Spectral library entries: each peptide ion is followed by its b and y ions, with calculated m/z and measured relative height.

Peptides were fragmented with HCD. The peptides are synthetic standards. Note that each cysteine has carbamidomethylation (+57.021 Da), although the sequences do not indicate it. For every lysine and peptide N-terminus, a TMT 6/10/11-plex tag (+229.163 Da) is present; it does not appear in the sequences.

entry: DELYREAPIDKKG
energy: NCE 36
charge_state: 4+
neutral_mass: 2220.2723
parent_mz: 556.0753
mass_to_charge: [345.197,372.578,395.781,433.297,453.295,453.748,474.240,491.305,509.837,518.269,545.659,553.788,558.363,583.354,587.324,593.882,597.001,626.368,658.403,716.370,750.387]
I: [26.0,14.0,74.0,4.0,13.0,22.0,25.0,3.0,10.0,16.0,4.0,11.0,100.0,33.0,37.0,32.0,1.0,34.0,27.0,38.0,9.0]
label: ["b_1","y_6+++","y_3++","y_2","y_4++","b_5++","b_2","y_9+++","y_5++","b_6++","y_10+++","b_7++","y_6++","y_11+++","b_3","y_7++","b_11+++","y_12+++","y_8++","b_10++","b_4"]

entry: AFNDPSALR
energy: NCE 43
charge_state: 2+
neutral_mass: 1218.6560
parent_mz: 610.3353
mass_to_charge: [175.119,288.203,301.207,359.240,446.272,448.276,543.325,562.319,677.346,861.430,919.463,932.468]
I: [34.0,3.0,20.0,3.0,2.0,9.0,100.0,12.0,42.0,3.0,1.0,2.0]
label: ["y_1","y_2","b_1","y_3","y_4","b_2","y_5","b_3","b_4","b_6","y_8","b_7"]

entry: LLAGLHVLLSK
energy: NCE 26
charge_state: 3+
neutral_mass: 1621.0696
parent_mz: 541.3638
mass_to_charge: [343.254,376.276,417.774,456.338,463.308,467.308,523.850,576.392,580.392,584.397,623.908,689.476,697.481,788.544,834.540]
I: [3.0,13.0,100.0,7.0,49.0,86.0,64.0,49.0,28.0,2.0,5.0,55.0,19.0,18.0,4.0]
label: ["b_1","y_1","b_6++","b_2","y_2","b_7++","b_8++","y_3","b_9++","b_4","b_10++","y_4","b_5","y_5","b_6"]

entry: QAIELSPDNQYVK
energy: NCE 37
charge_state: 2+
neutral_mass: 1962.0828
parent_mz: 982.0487
mass_to_charge: [358.229,376.276,429.266,475.344,542.350,546.798,638.407,671.393,766.466,784.477,871.509,880.509,995.536,1083.588,1092.589,1179.621,1197.631,1292.705,1325.690,1421.747,1488.753,1534.831,1587.822,1605.869]
I: [70.0,78.0,82.0,36.0,53.0,2.0,27.0,100.0,12.0,47.0,49.0,40.0,5.0,13.0,45.0,23.0,7.0,10.0,8.0,10.0,5.0,4.0,3.0,6.0]
label: ["b_1","y_1","b_2","y_2","b_3","y_7++","y_3","b_4","y_4","b_5","b_6","y_5","y_6","b_8","y_7","y_8","b_9","y_9","b_10","y_10","b_11","y_11","b_12","y_12"]

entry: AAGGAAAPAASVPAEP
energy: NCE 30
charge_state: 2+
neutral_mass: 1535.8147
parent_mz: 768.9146
mass_to_charge: [116.071,245.113,316.150,372.244,413.203,512.271,557.324,628.362,699.399,867.489,938.526,1025.558,1124.626,1292.716]
I: [4.0,5.0,4.0,1.0,57.0,1.0,4.0,19.0,100.0,7.0,12.0,26.0,46.0,2.0]
label: ["y_1","y_2","y_3","b_2","y_4","y_5","b_5","b_6","b_7","b_9","b_10","b_11","b_12","b_14"]

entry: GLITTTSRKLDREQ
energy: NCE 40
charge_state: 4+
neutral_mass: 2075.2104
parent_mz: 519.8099
mass_to_charge: [147.076,420.912,432.220,472.969,509.298,530.322,547.247,549.006,587.349,597.349,601.040,614.407,644.054,681.389,731.912]
I: [17.7,11.8,70.6,5.9,100.0,11.8,11.8,88.2,17.7,17.7,5.9,76.5,5.9,17.7,17.7]
label: ["y_1","y_8+++","y_3","b_9+++","y_6++","b_8++","y_4","b_11+++","y_7++","y_13+++","b_12+++","b_4","b_13+++","y_9++","y_10++"]

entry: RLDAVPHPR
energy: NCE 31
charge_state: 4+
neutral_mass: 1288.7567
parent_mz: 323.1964
mass_to_charge: [136.589,175.119,193.639,205.119,253.645,272.172,307.695,343.213,392.748,409.231,441.274,506.283,614.382,685.419,784.488]
I: [2.0,29.0,1.0,1.0,2.0,43.0,100.0,43.0,31.0,6.0,3.0,9.0,6.0,10.0,4.0]
label: ["y_2++","y_1","b_1++","y_3++","y_4++","y_2","b_3++","b_4++","b_5++","y_3","b_6++","y_4","b_3","b_4","b_5"]

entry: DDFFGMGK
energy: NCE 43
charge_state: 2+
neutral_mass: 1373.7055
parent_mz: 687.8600
mass_to_charge: [345.197,376.276,433.297,460.224,564.338,607.292,621.359,754.361,768.428,811.382,915.496,942.423,999.444,1030.523]
I: [32.0,44.0,27.0,100.0,10.0,24.0,24.0,13.0,9.0,21.0,8.0,4.0,2.0,3.0]
label: ["b_1","y_1","y_2","b_2","y_3","b_3","y_4","b_4","y_5","b_5","y_6","b_6","b_7","y_7"]

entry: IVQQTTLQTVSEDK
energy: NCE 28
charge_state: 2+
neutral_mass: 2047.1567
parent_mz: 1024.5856
mass_to_charge: [343.254,376.276,442.323,491.303,570.381,620.345,698.440,707.377,799.488,806.446,900.535,907.493,1013.619,1035.552,1141.678,1148.636,1242.725,1249.684,1341.794,1350.731,1478.790,1557.869,1606.849,1672.896,1705.917]
I: [56.0,100.0,44.0,21.0,29.0,9.0,23.0,34.0,14.0,10.0,12.0,18.0,15.0,17.0,10.0,8.0,4.0,7.0,3.0,8.0,4.0,1.0,3.0,2.0,2.0]
label: ["b_1","y_1","b_2","y_2","b_3","y_3","b_4","y_4","b_5","y_5","b_6","y_6","b_7","y_7","b_8","y_8","b_9","y_9","b_10","y_10","y_11","b_12","y_12","b_13","y_13"]

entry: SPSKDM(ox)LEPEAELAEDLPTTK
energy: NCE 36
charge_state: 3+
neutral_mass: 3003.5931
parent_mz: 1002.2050
mass_to_charge: [317.202,338.216,376.276,429.776,477.323,487.290,501.287,560.807,578.371,617.349,675.424,681.871,730.397,788.508,794.918,821.940,830.437,858.545,886.462,894.958,903.535,951.500,973.572,987.019,1032.578,1051.540,1103.615,1109.053,1120.607,1165.596,1216.699,1233.691,1344.706,1345.741,1362.734,1416.778,1642.874]
I: [14.0,5.0,15.0,2.0,14.0,31.0,1.0,5.0,9.0,6.0,100.0,30.0,2.0,30.0,12.0,1.0,8.0,1.0,1.0,24.0,16.0,11.0,10.0,6.0,18.0,3.0,19.0,16.0,2.0,3.0,9.0,2.0,2.0,5.0,8.0,4.0,7.0]
label: ["b_1","y_4++","y_1","b_4++","y_2","b_5++","b_3","b_6++","y_3","b_7++","y_4","b_8++","b_9++","y_5","b_10++","y_13++","b_11++","b_4","y_14++","b_12++","y_6","b_13++","b_5","b_14++","y_7","b_15++","y_8","b_16++","b_6","b_17++","y_9","b_7","y_20++","y_10","b_8","y_11","y_13"]

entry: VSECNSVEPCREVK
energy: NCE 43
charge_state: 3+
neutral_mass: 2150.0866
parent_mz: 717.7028
mass_to_charge: [329.239,376.276,380.748,416.271,460.763,475.344,509.289,545.313,573.811,604.387,623.345,666.861,705.344,723.882,760.488,774.361,803.898,819.387,838.882,868.419,888.416,906.419,911.935,1005.487,1017.571,1134.530,1146.614,1245.682,1606.788]
I: [98.0,99.0,10.0,44.0,3.0,63.0,100.0,69.0,4.0,41.0,4.0,6.0,39.0,4.0,4.0,6.0,10.0,42.0,4.0,3.0,26.0,49.0,13.0,17.0,23.0,20.0,5.0,5.0,2.0]
label: ["b_1","y_1","y_4++","b_2","y_5++","y_2","y_6++","b_3","y_7++","y_3","y_8++","y_9++","b_4","y_10++","y_4","b_11++","y_11++","b_5","b_12++","y_12++","b_13++","b_6","y_13++","b_7","y_6","b_8","y_7","y_8","y_11"]

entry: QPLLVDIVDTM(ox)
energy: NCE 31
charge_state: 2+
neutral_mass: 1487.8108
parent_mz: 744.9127
mass_to_charge: [166.053,267.101,358.229,382.128,481.196,568.366,681.450,780.518,895.545,1008.629,1107.698,1222.724]
I: [86.0,72.0,32.0,25.0,9.0,22.0,47.0,34.0,100.0,52.0,39.0,22.0]
label: ["y_1","y_2","b_1","y_3","y_4","b_3","b_4","b_5","b_6","b_7","b_8","b_9"]